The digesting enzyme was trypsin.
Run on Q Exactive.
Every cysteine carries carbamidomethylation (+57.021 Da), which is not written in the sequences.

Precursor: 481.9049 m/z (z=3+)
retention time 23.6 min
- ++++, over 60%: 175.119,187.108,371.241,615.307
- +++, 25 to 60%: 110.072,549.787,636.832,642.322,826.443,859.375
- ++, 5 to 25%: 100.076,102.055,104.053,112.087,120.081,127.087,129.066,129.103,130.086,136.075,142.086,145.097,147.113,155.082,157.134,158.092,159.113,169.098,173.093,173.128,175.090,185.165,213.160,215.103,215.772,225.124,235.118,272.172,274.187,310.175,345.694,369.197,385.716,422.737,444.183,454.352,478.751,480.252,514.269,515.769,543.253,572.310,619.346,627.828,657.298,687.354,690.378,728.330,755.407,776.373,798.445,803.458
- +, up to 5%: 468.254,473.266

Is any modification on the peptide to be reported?
Modifications to report: none.

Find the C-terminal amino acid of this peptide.
Arginine, R.

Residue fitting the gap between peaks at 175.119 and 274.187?
The step is 99.068; valine (V) has residue mass 99.068 and matches it.

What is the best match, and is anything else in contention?
DVMAAGEQRDPVR 99%

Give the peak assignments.
a2 187.108
y1 175.119
y3 371.241
y11++ 615.307
y10++ 549.787
b2 215.103
y9++ 514.269
imm. M 104.053
y2 274.187
y1-NH3 158.092
y8++ 478.751
imm. E 102.055
imm. R-NH3 112.087
internal AG 129.066
y6++ 385.716
y4-H2O 468.254
Another precursor seems to contribute: GRDDVVLAHLGHR [z=3] - y3 369.197, b4 444.183, b5 543.253, y5 619.346, b6 642.322, y6 690.378, b7 755.407, b8 826.443